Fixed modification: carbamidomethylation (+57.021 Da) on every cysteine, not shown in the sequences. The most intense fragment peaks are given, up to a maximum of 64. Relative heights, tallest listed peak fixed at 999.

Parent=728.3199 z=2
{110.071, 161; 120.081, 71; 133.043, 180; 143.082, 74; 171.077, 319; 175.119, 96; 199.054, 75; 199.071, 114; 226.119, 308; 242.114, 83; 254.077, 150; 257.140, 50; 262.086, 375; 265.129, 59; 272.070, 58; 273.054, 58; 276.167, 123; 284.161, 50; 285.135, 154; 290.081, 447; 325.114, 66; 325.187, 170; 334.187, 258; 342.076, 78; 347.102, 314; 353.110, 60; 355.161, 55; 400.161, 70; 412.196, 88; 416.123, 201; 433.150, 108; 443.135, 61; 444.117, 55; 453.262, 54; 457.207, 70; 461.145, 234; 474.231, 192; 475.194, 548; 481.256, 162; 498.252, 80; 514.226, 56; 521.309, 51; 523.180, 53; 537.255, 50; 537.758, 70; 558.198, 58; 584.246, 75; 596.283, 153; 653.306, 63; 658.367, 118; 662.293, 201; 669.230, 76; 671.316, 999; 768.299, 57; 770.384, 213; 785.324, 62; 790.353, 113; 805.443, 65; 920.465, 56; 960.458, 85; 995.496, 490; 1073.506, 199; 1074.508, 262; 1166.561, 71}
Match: CEGNPQVPVHFDG
Confidence in the match: near certain
Other possibilities: n/a
Chemical formula: C62H90N18O21S | Calculated mass: 1454.6249 Da | Precursor error: +0.3 ppm | Explained intensity: 65% | Backbone bonds with an ion: 7 of 12 | Protein match: Ribonuclease 4 (RNASE4, P34096) | Species: Homo sapiens | Cleavage: one end was not made by the enzyme | Order not fixed by the main ion series: C1-E2, P8-V9, H10-G13
Peak assignments: 110.071 immonium H, 120.081 immonium F, 133.043 a1, 226.119 internal PQ, 257.140 internal HF-CO, 262.086 a2, 272.070 b2-H2O, 285.135 internal HF, 290.081 b2, 325.187 internal PQV, 334.187 internal PVH, 347.102 b3, 400.161 internal HFD, 433.150 a4, 443.135 b4-H2O, 444.117 b4-NH3, 461.145 b4, 475.194 y4, 481.256 internal PVHF, 498.252 y9²⁺, 521.309 internal PQVPV, 558.198 b5, 596.283 internal PVHFD, 653.306 y6-H2O, 658.367 internal PQVPVH, 669.230 b6-NH3, 671.316 y6, 768.299 b7-NH3, 770.384 y7, 785.324 b7, 995.496 y9, 1166.561 y11

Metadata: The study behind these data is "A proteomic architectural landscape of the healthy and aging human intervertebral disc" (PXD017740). Source organism: Homo sapiens. Sample details: material: intervertebral disc; extract: 4M guanidine hydrochloride extract, tryptic peptides; fraction: high pH reversed-phase fraction 2. The peptides come from proteins digested with trypsin. Instrument used: Orbitrap Fusion Lumos. Fragmentation used: HCD.